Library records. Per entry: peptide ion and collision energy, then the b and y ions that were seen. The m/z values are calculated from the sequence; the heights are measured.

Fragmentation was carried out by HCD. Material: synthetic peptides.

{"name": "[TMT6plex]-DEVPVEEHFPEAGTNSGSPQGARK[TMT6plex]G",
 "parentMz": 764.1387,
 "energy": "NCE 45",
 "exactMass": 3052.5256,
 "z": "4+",
 "mz": [345.197, 433.297, 471.788, 474.240, 515.304, 543.815, 573.308, 582.790, 587.331, 589.398, 644.352, 670.361, 694.876, 717.457, 723.387, 758.905, 769.429, 871.953, 898.472, 942.568, 1027.515, 1086.622, 1173.654, 1287.697, 1445.766, 1516.803],
 "h": [380, 90, 40, 1000, 20, 20, 950, 30, 20, 10, 10, 120, 10, 20, 20, 30, 190, 30, 150, 50, 110, 30, 20, 20, 20, 10],
 "label": ["b1", "y2", "y7++", "b2", "y8++", "y9++", "b3", "b8++", "y10++", "y3", "y11++", "b4", "y12++", "y5", "y13++", "y14++", "b5", "y16++", "b6", "y7", "b7", "y9", "y10", "y11", "y13", "y14"]}

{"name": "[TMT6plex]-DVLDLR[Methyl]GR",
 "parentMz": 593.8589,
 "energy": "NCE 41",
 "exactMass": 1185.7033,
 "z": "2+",
 "mz": [175.119, 232.140, 258.174, 345.197, 421.764, 444.266, 478.292, 506.803, 515.341, 557.350, 630.368, 672.377, 785.461, 842.521],
 "h": [230, 120, 80, 490, 110, 240, 40, 90, 190, 210, 30, 1000, 90, 20],
 "label": ["y1", "y2", "y4++", "b1", "y7++", "b2", "b6++", "b7++", "y4", "b3", "y5", "b4", "b5", "y7"]}

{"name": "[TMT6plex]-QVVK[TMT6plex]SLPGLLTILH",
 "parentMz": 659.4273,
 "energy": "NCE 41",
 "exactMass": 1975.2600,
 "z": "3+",
 "mz": [156.077, 269.161, 358.229, 382.245, 457.315, 483.293, 500.831, 556.366, 557.373, 605.900, 634.411, 690.953, 747.495, 798.018, 913.624, 1000.656, 1113.740],
 "h": [1000, 210, 110, 20, 120, 10, 230, 50, 600, 20, 610, 540, 270, 110, 20, 30, 50],
 "label": ["y1", "y2", "b1", "y3", "b4++", "y4", "b5++", "b3", "b6++", "b7++", "b8++", "b9++", "b10++", "b11++", "b4", "b5", "b6"]}

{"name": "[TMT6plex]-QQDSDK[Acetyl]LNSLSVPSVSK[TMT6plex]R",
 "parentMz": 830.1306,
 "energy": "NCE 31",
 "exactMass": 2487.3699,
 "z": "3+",
 "mz": [175.119, 358.229, 451.785, 487.243, 501.319, 543.785, 544.835, 600.807, 644.323, 688.346, 701.914, 803.373, 843.509, 902.562, 944.539, 973.479, 1001.630, 1002.052, 1066.081, 1086.563, 1088.662, 1157.636, 1200.606],
 "h": [80, 100, 380, 230, 50, 60, 70, 80, 310, 60, 110, 270, 260, 1000, 180, 380, 100, 70, 110, 220, 260, 70, 60],
 "label": ["y1", "b1", "y6++", "b6++", "y7++", "b7++", "y8++", "b8++", "b9++", "b4", "y11++", "b5", "y13++", "y6", "y15++", "b6", "y7", "y16++", "y17++", "b7", "y8", "b17++", "b8"]}

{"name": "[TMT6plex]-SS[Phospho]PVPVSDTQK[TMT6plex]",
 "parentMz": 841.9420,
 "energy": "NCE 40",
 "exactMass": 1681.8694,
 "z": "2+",
 "mz": [317.202, 376.276, 484.201, 502.285, 504.334, 605.382, 680.322, 720.409, 807.441, 906.509, 1003.562, 1102.631, 1199.683],
 "h": [270, 740, 60, 70, 320, 1000, 150, 180, 470, 80, 960, 40, 160],
 "label": ["b1", "y1", "b2", "y7++", "y2", "y3", "b4", "y4", "y5", "y6", "y7", "y8", "y9"]}